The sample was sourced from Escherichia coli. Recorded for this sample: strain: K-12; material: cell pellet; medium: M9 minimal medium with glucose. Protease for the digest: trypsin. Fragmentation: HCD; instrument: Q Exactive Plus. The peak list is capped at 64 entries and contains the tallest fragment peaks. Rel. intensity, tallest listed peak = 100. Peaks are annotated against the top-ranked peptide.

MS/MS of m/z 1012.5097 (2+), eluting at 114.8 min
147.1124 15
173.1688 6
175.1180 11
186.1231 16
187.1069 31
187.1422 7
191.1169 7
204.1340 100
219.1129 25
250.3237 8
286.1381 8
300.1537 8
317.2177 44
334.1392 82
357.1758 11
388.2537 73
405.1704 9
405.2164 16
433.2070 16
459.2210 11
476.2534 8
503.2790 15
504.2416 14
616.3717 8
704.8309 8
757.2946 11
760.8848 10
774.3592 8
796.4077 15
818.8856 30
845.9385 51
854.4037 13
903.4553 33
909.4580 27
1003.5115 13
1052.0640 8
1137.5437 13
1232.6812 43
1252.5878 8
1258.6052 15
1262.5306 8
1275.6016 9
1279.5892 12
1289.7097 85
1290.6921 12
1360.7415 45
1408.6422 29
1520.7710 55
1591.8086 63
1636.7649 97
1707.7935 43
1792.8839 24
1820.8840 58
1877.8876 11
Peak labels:
147.1124  y1
186.1231  y2-H2O
187.1069  y2-NH3
191.1169  a2
204.1340  y2
219.1129  b2
286.1381  internal ADV
300.1537  internal LDA
317.2177  y3
334.1392  b3
357.1758  internal ADVA
388.2537  y4
433.2070  b4
503.2790  y5
504.2416  b5
616.3717  y6
760.8848  y15(2+)
796.4077  y16(2+)
845.9385  y17(2+)
903.4553  y18(2+)
909.4580  y9
1003.5115  precursor-H2O(2+)
1232.6812  y12
1289.7097  y13
1360.7415  y14
1408.6422  b14
1520.7710  y15
1591.8086  y16
1636.7649  b16
1707.7935  b17
1792.8839  a18
1820.8840  b18
1877.8876  b19
Candidate sequences:
* FADVAC(cam)AGPLLAAELDALGK with a sodium ion in place of a proton (+21.982 Da); the site is not settled, probability 90%
From protein: Phosphoglycerate kinase (pgk, Q8XD03) | Position in protein: 157-176 | Observed mass: 2023.005 Da